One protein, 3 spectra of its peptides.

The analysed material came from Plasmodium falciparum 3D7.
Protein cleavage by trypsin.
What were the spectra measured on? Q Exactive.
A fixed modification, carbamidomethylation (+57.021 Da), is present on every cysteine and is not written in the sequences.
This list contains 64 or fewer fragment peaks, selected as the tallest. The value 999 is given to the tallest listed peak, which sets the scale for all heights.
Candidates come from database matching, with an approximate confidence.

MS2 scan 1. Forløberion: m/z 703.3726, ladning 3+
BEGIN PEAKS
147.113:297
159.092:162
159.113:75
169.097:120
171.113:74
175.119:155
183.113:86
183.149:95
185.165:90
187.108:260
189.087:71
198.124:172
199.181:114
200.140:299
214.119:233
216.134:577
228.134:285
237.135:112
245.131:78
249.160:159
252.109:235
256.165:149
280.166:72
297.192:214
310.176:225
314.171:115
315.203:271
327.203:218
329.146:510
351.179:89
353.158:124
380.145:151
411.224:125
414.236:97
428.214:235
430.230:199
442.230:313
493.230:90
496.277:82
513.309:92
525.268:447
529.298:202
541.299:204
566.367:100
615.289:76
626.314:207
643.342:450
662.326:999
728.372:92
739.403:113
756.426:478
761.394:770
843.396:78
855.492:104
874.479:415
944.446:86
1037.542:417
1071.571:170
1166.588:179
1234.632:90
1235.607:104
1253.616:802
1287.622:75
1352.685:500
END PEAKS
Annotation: 147.11 [y1 +K], 310.18 [y2 +Y], 411.22 [y3 +T], 525.27 [y4 +N], 662.33 [y5 +H], 761.39 [y6 +V], 874.48 [y7 +I], 1037.54 [y8 +Y], 1166.59 [y9 +E], 1253.62 [y10 +S], 1352.69 [y11 +V], 216.13 [b2 +SK], 315.20 [b3 +V], 430.23 [b4 +D], 529.30 [b5 +V], 643.34 [b6 +N], 756.43 [b7 +I], 855.49 [b8 +V], 1071.57 [b10 +SE], 1234.63 [b11 +Y], 1235.61 [y10-H2O], 198.12 [b2-H2O], 297.19 [b3-H2O], 626.31 [b6-NH3], 739.40 [b7-NH3], 159.11 [internal VS-CO], 169.10 [internal VS-H2O], 187.11 [internal VS], 200.14 [internal NI-CO], 214.12 [internal VN], 228.13 [internal NI], 237.14 [internal VH], 252.11 [internal HN], 314.17 [internal VDV], 327.20 [internal VNI], 329.15 [internal DVN], 351.18 [internal VHN], 353.16 [internal HNT], 380.15 [internal SEY], 414.24 [internal NIVS], 428.21 [internal VDVN], 442.23 [internal DVNI], 493.23 [internal SEYI]
Proposed sequence: SKVDVNIVSEYIVHNTYK (confidence 99%)

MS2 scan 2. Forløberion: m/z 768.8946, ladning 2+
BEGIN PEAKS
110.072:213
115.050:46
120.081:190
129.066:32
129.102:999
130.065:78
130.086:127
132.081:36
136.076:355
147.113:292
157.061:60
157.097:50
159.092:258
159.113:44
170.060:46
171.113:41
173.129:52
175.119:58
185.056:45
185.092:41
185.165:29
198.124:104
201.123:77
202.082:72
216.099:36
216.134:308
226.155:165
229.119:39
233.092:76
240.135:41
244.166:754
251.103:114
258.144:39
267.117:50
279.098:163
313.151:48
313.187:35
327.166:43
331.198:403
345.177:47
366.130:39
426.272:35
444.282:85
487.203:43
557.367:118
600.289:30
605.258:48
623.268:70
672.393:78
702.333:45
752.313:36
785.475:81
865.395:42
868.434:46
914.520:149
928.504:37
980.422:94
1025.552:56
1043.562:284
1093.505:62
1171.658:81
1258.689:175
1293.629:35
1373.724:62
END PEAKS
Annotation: 147.11 [y1 +K], 244.17 [y2 +P], 331.20 [y3 +S], 444.28 [y4 +L], 557.37 [y5 +I], 672.39 [y6 +D], 785.48 [y7 +L], 914.52 [y8 +E], 1043.56 [y9 +E], 1171.66 [y10 +K], 1258.69 [y11 +S], 1373.72 [y12 +D], 279.10 [b2 +YD], 366.13 [b3 +S], 623.27 [b5 +KE], 752.31 [b6 +E], 865.40 [b7 +L], 980.42 [b8 +D], 1093.51 [b9 +I], 1293.63 [b11 +LS], 129.10 [y1-H2O], 130.09 [y1-NH3], 226.16 [y2-H2O], 313.19 [y3-H2O], 426.27 [y4-H2O], 1025.55 [y9-H2O], 605.26 [b5-H2O], 251.10 [a2], 157.10 [internal SP-CO], 173.13 [internal LS-CO], 185.09 [internal SP], 198.12 [internal SK-H2O], 201.12 [internal LS], 216.13 [internal SK], 229.12 [internal LD], 240.14 [internal KE-H2O], 258.14 [internal KE], 327.17 [internal SKE-H2O], 345.18 [internal SKE], 487.20 [internal EELD], 136.08 [immonium Y]
Proposed sequence: YDSKEELDILSPK (confidence 99%)

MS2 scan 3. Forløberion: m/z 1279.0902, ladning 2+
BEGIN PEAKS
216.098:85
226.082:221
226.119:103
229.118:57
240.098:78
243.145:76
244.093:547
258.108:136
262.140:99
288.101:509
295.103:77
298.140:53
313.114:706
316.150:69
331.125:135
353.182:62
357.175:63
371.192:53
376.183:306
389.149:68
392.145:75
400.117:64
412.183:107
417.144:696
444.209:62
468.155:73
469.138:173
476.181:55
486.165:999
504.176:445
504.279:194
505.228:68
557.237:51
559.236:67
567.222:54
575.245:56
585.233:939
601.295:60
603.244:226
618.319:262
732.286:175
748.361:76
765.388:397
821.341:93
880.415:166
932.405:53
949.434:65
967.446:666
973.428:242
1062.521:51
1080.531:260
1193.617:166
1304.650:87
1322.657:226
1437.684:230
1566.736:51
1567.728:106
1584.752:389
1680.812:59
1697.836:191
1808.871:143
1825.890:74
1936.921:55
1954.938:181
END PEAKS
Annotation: 262.14 [y2 +DK], 376.18 [y3 +N], 504.28 [y4 +K], 618.32 [y5 +N], 765.39 [y6 +F], 880.42 [y7 +D], 967.45 [y8 +S], 1080.53 [y9 +I], 1193.62 [y10 +L], 1322.66 [y11 +E], 1437.68 [y12 +D], 1584.75 [y13 +F], 1697.84 [y14 +L], 1825.89 [y15 +Q], 1954.94 [y16 +E], 288.10 [b2 +[+42.0106]-MN], 417.14 [b3 +E], 504.18 [b4 +S], 603.24 [b5 +V], 732.29 [b6 +E], 973.43 [b8 +QL], 601.30 [y5-NH3], 748.36 [y6-NH3], 949.43 [y8-H2O], 1062.52 [y9-H2O], 1304.65 [y11-H2O], 1566.74 [y13-H2O], 1567.73 [y13-NH3], 1680.81 [y14-NH3], 1808.87 [y15-NH3], 1936.92 [y16-H2O], 400.12 [b3-NH3], 486.17 [b4-H2O], 585.23 [b5-H2O], 389.15 [a3], 476.18 [a4], 575.25 [a5], 216.10 [internal NE-CO], 226.08 [internal NE-H2O], 229.12 [internal VE], 240.10 [internal EQ-H2O], 243.15 [internal NK], 244.09 [internal NE], 258.11 [internal EQ], 298.14 [internal ESV-H2O], 313.11 [internal NES-H2O], 316.15 [internal ESV], 331.13 [internal NES], 353.18 [internal EQL-H2O], 357.18 [internal VEQ], 371.19 [internal EQL], 392.15 [internal FDE], 444.21 [internal SVEQ], 505.23 [internal LFDE]
Proposed sequence: [+42.0106]-MNESVEQLFDELISDFNKNDK (confidence 99%)

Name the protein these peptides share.
Mediator of RNA polymerase II transcription subunit 18, putative (PF3D7_1213200, Q8I5S3).

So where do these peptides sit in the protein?
MNESVEQLFDELISDFNKNDK (1-21), YDSKEELDILSPK (105-117), SKVDVNIVSEYIVHNTYK (155-172).

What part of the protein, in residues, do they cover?
The coverage comes to 52 of 278 residues, or 19%.